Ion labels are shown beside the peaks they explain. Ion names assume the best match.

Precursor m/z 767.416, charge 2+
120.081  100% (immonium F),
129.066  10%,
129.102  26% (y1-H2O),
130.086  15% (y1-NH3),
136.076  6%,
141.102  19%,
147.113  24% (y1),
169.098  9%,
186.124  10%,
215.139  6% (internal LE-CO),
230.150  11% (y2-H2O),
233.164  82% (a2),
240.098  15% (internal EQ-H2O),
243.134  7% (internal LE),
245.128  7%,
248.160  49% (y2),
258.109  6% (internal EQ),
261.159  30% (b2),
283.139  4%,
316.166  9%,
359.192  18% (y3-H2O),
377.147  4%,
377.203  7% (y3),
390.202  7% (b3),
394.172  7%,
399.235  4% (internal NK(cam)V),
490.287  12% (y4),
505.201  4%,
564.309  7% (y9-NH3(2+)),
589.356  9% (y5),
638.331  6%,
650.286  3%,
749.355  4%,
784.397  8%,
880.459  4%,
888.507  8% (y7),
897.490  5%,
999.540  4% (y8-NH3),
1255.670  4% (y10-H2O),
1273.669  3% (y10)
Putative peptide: FLEQQNK(cam)VLETK (medium)
Neutral mass: 1532.817 Da

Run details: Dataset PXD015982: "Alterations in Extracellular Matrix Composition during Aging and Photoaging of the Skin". Sample source (organism): Homo sapiens. The study examines how intrinsic aging and photoaging change the proteomic composition of the human dermal extracellular matrix. Skin from six donors in two groups (likely young and aged) was sampled at the hip, the inner arm (sun-protected) and the forearm (sun-exposed). Each sample was split into sequential cellular, soluble ECM and insoluble ECM fractions, which were analysed separately. Experimental condition: material: skin, inner arm (sun-protected). Cleavage enzyme: trypsin. Data were collected on LTQ Orbitrap Velos.